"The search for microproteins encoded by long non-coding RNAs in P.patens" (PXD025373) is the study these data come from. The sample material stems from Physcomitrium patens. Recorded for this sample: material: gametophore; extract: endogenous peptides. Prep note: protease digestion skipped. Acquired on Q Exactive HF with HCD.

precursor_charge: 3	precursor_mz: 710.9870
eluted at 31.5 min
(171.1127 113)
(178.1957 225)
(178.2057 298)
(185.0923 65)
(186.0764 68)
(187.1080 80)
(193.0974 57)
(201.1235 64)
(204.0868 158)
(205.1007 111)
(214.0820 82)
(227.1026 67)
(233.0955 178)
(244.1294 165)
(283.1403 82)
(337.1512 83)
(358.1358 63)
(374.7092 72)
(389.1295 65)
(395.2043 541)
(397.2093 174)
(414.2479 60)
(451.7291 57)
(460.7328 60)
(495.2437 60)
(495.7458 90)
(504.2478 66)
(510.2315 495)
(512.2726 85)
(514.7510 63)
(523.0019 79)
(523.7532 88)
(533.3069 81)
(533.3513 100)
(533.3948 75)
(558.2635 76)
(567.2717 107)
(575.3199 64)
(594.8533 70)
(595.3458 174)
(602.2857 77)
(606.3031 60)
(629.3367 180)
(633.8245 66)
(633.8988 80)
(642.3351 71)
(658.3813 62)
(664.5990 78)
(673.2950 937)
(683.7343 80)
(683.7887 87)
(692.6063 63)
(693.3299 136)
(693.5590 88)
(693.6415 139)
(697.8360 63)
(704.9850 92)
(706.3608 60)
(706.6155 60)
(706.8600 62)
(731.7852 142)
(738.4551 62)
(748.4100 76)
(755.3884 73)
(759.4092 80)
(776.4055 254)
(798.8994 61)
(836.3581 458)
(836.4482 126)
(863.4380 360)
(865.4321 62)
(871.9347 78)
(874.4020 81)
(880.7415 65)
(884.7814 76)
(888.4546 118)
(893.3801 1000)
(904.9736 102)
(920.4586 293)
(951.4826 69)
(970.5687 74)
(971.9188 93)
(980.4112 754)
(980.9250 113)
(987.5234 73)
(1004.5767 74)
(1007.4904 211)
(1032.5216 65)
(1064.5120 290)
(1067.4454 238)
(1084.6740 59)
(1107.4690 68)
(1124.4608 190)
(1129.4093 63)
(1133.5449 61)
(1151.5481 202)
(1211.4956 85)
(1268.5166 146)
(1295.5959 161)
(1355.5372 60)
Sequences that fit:
#1 AVSRTNFSGSGSSGYYDGRY | 99%
Theoretical neutral mass: 2129.9403 Da
Backbone bonds with an ion: 14 of 19
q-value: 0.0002
Precursor neutral mass: 2129.939 Da
Fragment matches: b2+ at 171.1127 | internal VS at 187.1080 | y5++ at 337.1512 | y3+ at 395.2043 | b4+ at 414.2479 | b9-H2O++ at 451.7291 | b9++ at 460.7328 | b10-H2O++ at 495.2437 | b10++ at 504.2478 | y4+ at 510.2315 | b11-H2O++ at 523.7532 | b12-H2O++ at 567.2717 | b6+ at 629.3367 | y5+ at 673.2950 | precursor-H2O+++ at 704.9850 | a7+ at 748.4100 | b7+ at 776.4055 | y6+ at 836.3581 | b8+ at 863.4380 | y7+ at 893.3801 | b9+ at 920.4586 | y18-H2O++ at 971.9188 | y8+ at 980.4112 | y18++ at 980.9250 | b10+ at 1007.4904 | b11+ at 1064.5120 | y9+ at 1067.4454 | y10+ at 1124.4608 | b12+ at 1151.5481 | y11+ at 1211.4956 | y12+ at 1268.5166 | b14+ at 1295.5959